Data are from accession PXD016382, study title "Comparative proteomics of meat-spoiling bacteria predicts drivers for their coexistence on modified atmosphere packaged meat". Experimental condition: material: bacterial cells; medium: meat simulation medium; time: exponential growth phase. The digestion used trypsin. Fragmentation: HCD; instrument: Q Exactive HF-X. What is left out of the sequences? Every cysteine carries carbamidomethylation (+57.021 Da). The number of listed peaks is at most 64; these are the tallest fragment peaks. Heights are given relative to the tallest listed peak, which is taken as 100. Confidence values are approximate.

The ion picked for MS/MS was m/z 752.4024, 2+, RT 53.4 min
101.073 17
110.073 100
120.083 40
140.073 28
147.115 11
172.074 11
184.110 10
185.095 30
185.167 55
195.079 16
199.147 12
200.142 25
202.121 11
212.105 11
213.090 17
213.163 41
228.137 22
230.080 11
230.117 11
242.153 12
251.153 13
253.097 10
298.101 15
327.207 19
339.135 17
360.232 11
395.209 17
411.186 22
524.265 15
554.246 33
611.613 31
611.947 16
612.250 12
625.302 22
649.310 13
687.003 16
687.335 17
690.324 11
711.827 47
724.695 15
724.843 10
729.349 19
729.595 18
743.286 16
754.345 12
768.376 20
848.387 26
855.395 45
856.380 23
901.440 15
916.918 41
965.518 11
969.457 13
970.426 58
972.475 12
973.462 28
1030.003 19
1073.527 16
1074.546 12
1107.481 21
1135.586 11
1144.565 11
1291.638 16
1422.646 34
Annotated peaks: y1 +K at 147.115, y7 at 901.440, y8 +A at 972.475, y9 +T at 1073.527, y10 +A at 1144.565, y11 +F at 1291.638, b2 +IV at 213.163, b3 +F at 360.232, a2 at 185.167, imm. F at 120.083
Proposed peptides: {"IVFATAYDEYALK": "99%"}
Chemical formula: C72H106N14O21
Mass error: +16.3 ppm
Matched intensity: 17%
Bond coverage: 6 of 12
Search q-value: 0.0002
Precursor neutral mass: 1502.790 Da
Order not fixed by the main ion series: I1-V2, Y7-L12